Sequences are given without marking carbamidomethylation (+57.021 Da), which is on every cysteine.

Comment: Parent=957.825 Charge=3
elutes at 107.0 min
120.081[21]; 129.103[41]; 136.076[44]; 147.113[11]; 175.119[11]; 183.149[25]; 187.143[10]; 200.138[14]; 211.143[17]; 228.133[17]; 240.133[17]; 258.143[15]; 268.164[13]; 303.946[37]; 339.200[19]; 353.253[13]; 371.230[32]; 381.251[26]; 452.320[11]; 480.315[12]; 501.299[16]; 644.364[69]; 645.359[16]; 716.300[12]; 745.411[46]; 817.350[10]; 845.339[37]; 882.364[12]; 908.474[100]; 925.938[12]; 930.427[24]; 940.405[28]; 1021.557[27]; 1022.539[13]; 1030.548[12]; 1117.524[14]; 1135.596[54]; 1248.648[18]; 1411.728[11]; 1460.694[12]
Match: EKIPLQFSEDCLYLNIYTPADLTK, 0.90
Monoisotopic mass: 2870.4412 Da; Matched intensity: 65%; Bonds covered: 9 of 23; From protein: Carboxylesterase 1E (Ces1e, Q64176); Position in protein: 107-130; Organism: Mus musculus
Peak annotations:
y1 147.113
y6 644.364
y7 745.411
y8 908.474
y9 1021.557
y10 1135.596
y12 1411.728
b2 258.143
b3 371.230
b12 1460.694
b15++ 925.938
y1-H2O 129.103
b2-H2O 240.133
int(IP-CO) 183.149
int(LN-CO) 200.138
int(IP) 211.143
int(LN) 228.133
int(PLQ) 339.200
int(KIPL) 452.320
immonium F 120.081
immonium Y 136.076

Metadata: This sample is of Mus musculus origin. Conditions of this sample: genotype: wild type; health: healthy. The proteins underwent trypsin digestion. MS instrument: Q Exactive HF-X | fragmentation: HCD.